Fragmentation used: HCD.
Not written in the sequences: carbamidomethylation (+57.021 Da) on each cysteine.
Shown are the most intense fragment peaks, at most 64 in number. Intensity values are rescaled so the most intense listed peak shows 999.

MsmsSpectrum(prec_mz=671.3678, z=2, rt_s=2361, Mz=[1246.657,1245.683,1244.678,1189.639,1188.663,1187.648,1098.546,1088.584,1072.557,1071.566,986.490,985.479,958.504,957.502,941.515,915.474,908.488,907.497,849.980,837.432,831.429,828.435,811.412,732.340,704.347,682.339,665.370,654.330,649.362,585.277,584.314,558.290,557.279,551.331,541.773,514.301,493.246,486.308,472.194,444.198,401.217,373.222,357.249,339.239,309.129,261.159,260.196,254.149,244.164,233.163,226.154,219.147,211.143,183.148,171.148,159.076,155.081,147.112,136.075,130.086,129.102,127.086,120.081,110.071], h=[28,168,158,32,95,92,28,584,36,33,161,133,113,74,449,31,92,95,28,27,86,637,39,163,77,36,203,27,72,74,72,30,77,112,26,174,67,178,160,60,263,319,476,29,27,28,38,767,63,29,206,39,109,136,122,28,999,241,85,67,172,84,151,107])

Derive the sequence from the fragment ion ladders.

From precursor m/z 671.3678 and charge 2+, the neutral mass comes to 1340.721 Da.

y series, read from the C-terminus, beginning at water plus a proton (19.018):
y1 147.112: +128.094 = K
y2 260.196: +113.084 = L/I
y3 357.249: +97.053 = P
y5 551.331: +194.082 = a gap that fits G + H (order open)
y6 665.370: +114.039 = N
y7 828.435: +163.065 = Y
y8 941.515: +113.080 = L/I
y9 1088.584: +147.069 = F
y10 1187.648: +99.064 = V
y11 1244.678: +57.030 = G
From the last y ion to the whole peptide (MH+): 97.05 = P

b ions in order from the N-terminus, measured from a proton (1.007):
b2 155.081: +154.074 = a gap that fits G + P (order open)
b3 254.149: +99.068 = V
b4 401.217: +147.068 = F
b5 514.301: +113.084 = L/I
b 985.479: +471.178 = a stretch that the mass alone does not identify
Delta mass, final b ion to full peptide (MH+ minus water): 338.24 = a stretch that the mass alone does not identify

These singly charged ions give only part of the sequence: PGVFLYN<gap 194.082>PLK. L is written for L/I.

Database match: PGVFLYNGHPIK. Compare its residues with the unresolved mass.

- GH: calculated 194.080, observed 194.082
Calculated mass 1340.724 Da; observed 1340.721 Da.

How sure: confident, 99%
Fragment ions: 110.071 imm H; 120.081 imm F; 127.086 a2+; 129.102 y1-H2O+; 130.086 y1-NH3+; 136.075 imm Y; 147.112 y1+; 155.081 b2+; 183.148 int PI-CO; 211.143 int PI; 226.154 a3+; 233.163 int FL-CO; 254.149 b3+; 260.196 y2+; 261.159 int FL; 309.129 int NGH; 339.239 y3-H2O+; 357.249 y3+; 373.222 a4+; 401.217 b4+; 472.194 int YNGH; 486.308 a5+; 493.246 b9++; 514.301 b5+; 541.773 b10++; 551.331 y5+; 665.370 y6+; 811.412 y7-NH3+; 828.435 y7+; 941.515 y8+; 985.479 b9+; 986.490 b9+ isotope; 1071.566 y9-NH3+; 1088.584 y9+; 1187.648 y10+; 1244.678 y11+; 1245.683 y11+ isotope